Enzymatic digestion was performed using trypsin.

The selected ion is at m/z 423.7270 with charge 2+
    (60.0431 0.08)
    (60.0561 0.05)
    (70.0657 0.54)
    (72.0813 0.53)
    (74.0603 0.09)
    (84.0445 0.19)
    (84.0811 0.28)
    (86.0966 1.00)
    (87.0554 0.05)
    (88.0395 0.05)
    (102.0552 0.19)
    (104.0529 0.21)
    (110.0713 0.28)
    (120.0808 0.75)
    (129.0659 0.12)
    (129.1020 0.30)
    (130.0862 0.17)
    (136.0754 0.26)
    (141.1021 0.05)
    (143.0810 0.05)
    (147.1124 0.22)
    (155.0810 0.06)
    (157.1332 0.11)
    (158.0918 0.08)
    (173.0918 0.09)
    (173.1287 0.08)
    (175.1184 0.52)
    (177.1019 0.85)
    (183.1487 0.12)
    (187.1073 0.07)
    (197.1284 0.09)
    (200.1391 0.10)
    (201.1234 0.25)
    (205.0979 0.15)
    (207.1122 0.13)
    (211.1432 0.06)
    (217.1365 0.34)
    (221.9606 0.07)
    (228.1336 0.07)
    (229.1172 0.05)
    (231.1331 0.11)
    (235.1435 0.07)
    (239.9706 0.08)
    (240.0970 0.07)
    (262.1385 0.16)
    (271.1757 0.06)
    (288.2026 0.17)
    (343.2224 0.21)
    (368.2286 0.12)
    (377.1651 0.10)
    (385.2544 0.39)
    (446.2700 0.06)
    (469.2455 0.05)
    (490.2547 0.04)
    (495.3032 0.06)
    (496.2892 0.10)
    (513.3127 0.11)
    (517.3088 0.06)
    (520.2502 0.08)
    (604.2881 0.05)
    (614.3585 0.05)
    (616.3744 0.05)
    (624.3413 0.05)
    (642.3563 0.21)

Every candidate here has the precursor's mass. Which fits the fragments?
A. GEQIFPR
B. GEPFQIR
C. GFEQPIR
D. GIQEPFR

The answer is C. Count of matched b and y ions: 1 for A, 2 for B, 6 for C and 1 for D.

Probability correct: 99%
Fragment ions: 175.12 y(1) | 288.20 y(2) | 385.25 y(3) | 513.31 y(4) | 642.36 y(5) | 205.10 b(2) | 158.09 y(1)-NH3 | 271.18 y(2)-NH3 | 368.23 y(3)-NH3 | 495.30 y(4)-H2O | 496.29 y(4)-NH3 | 624.34 y(5)-H2O | 177.10 a(2) | 183.15 internal PI-CO | 211.14 internal PI | 70.07 immonium P | 84.04 immonium E-H2O | 86.10 immonium L/I | 102.06 immonium E | 120.08 immonium F